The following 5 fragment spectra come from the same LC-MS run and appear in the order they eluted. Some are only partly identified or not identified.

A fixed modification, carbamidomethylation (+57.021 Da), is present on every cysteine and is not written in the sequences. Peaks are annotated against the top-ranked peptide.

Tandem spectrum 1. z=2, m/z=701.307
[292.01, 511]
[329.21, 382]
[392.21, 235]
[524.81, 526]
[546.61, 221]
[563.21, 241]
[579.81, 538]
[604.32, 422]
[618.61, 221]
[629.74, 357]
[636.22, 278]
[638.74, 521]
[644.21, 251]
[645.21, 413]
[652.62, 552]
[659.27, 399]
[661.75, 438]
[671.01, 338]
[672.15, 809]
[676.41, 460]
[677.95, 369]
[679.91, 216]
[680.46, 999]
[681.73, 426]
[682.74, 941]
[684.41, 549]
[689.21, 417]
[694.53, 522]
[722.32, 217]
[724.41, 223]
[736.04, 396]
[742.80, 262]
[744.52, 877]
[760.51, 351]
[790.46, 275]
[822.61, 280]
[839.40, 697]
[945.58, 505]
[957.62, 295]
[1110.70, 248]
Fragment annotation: 392.21 [y3]; 839.40 [y7]; 1110.70 [y10]; 292.01 [b2]; 563.21 [b5]; 694.53 [b6]; 676.41 [b6-H2O]
Proposed peptides:
  YQTGIMCVGCGR - very low, 35%
  something else - medium, 65%

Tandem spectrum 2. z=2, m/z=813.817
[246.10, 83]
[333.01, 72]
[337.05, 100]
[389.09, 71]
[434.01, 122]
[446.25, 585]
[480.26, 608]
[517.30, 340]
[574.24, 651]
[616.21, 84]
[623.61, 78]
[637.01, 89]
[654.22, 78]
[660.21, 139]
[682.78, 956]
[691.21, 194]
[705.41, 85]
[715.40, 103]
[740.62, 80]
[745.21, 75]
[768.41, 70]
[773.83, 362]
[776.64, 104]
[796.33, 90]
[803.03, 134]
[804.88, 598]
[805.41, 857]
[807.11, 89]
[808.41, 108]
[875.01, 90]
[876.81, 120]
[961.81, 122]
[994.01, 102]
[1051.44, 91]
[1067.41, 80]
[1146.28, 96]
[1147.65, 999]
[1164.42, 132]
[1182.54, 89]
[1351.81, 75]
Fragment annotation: none made
Proposed peptides: no reliable match

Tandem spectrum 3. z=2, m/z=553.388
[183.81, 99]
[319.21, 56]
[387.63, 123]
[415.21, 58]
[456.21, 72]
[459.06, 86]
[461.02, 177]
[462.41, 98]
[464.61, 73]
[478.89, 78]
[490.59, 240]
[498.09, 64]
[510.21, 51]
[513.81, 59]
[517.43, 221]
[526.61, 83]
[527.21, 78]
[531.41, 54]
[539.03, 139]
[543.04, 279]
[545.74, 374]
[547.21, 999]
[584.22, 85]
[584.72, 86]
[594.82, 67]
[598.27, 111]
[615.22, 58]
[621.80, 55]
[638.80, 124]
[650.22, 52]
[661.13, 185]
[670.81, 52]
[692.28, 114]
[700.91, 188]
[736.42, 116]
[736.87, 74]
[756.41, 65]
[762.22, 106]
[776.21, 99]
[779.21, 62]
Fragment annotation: none made
Proposed peptides: no peptide assigned

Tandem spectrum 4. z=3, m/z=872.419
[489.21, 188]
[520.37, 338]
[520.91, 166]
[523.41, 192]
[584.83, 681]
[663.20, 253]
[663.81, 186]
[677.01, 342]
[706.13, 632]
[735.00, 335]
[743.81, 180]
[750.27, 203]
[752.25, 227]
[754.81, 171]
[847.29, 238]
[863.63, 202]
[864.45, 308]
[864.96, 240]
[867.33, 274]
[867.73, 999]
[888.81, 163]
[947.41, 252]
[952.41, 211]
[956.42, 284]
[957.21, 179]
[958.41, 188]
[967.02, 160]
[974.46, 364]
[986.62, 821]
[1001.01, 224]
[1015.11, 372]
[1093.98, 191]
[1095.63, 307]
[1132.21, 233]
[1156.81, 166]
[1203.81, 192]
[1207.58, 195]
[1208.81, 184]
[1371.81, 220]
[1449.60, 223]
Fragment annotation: none made
Proposed peptides: unidentified

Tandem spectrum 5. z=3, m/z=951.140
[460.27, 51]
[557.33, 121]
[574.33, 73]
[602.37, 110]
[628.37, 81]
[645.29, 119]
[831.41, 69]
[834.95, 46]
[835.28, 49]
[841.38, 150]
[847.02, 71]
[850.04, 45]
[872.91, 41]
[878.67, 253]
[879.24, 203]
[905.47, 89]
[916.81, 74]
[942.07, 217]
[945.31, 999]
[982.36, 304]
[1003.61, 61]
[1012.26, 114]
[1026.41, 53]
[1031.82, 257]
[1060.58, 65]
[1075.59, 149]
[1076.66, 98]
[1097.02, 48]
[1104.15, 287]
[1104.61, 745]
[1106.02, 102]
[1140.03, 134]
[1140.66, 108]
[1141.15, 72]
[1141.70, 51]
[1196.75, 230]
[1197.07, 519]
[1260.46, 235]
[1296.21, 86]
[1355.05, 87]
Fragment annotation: 602.37 [y5]; 847.02 [y15++]; 982.36 [y18++]; 1031.82 [y19++]; 1075.59 [y20++]; 1104.15 [y21++]; 1140.03 [y22++]; 1197.07 [y23++]; 1260.46 [y24++]; 878.67 [y25+++]; 460.27 [b4]; 574.33 [b5]; 645.29 [b6]; 557.33 [b5-NH3]; 628.37 [b6-NH3]; 945.31 [parent-H2O+++]
Proposed peptides:
  FALQNAGSVASLMLTTEAMIAEKPDDK - fairly high, 90%
Stretches of unproven order: F1-A2, A10-L12, M13-E22, K23-K27

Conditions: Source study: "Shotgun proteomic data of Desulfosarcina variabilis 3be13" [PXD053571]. Derived from Desulfosarcina variabilis str. Montpellier. Conditions of this sample: strain: 3be13; material: cell pellet. Proteins were subjected to digestion with trypsin. Measured on Bruker Daltonics amaZon series. The fragment scans are low resolution (about ±0.5 m/z).